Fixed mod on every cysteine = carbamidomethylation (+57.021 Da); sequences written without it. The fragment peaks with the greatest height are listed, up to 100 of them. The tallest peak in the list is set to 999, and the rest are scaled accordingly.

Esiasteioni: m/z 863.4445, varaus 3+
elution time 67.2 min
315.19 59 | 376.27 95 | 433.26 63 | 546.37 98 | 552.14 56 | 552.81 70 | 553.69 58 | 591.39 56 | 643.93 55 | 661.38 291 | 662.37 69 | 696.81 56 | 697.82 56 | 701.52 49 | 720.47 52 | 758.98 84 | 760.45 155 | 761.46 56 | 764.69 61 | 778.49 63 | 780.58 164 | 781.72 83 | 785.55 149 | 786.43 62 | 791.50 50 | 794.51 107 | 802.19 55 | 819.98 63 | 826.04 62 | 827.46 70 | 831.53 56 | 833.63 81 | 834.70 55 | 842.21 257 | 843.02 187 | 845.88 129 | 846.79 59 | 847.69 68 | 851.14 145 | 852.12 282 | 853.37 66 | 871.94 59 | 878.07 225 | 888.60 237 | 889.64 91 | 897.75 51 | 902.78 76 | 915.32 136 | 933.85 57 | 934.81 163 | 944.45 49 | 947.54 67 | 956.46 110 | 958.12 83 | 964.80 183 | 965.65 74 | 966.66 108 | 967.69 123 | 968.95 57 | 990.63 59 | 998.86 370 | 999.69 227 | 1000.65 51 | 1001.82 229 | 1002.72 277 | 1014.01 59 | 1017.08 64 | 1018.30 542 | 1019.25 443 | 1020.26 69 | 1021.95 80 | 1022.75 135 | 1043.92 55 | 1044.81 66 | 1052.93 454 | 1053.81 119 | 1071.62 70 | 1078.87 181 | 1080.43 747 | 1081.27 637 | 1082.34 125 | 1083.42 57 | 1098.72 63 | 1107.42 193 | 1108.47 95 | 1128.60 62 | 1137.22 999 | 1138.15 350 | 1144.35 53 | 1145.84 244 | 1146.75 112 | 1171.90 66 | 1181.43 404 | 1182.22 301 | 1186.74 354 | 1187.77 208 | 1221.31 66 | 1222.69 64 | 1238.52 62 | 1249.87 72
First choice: INAWTAQSNSAKEWLQVDLGTQK (confidence 99%)
Chemical formula: C114H178N32O37
Monoisotopic mass: 2587.3031 Da
Intensity explained: 29%
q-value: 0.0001
Organism: Rattus norvegicus
Order taken from the database: I1-N2, T5-A6, S8-N9, S10-E13, T21-K23
Matched peaks: 376.27 -> y3 | 433.26 -> y4 | 546.37 -> y5 | 661.38 -> y6 | 662.37 -> y6 iso1 | 701.52 -> b13²⁺ | 760.45 -> y7 | 761.46 -> y7 iso1 | 785.55 -> b7 | 786.43 -> b7 iso1 | 794.51 -> b14²⁺ | 802.19 -> y14²⁺ | 842.21 -> b15-H2O²⁺ | 851.14 -> b15²⁺ | 888.60 -> y8 | 889.64 -> y8 iso1 | 902.78 -> y16²⁺ | 915.32 -> b16²⁺ | 964.80 -> b17²⁺ | 966.66 -> y17²⁺ | 1001.82 -> y9 | 1052.93 -> y19²⁺ | 1078.87 -> b19²⁺ | 1107.42 -> b20²⁺ | 1145.84 -> y20²⁺ | 1181.43 -> y21²⁺

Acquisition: The biological source of the sample is Rattus norvegicus. The sample: material: neonatal rat cardiomyocytes, membrane protein fraction. Digestion of the proteins employed trypsin. The data come from Orbitrap Fusion Lumos. Low-resolution MS/MS; allow 0.5 m/z on fragment masses.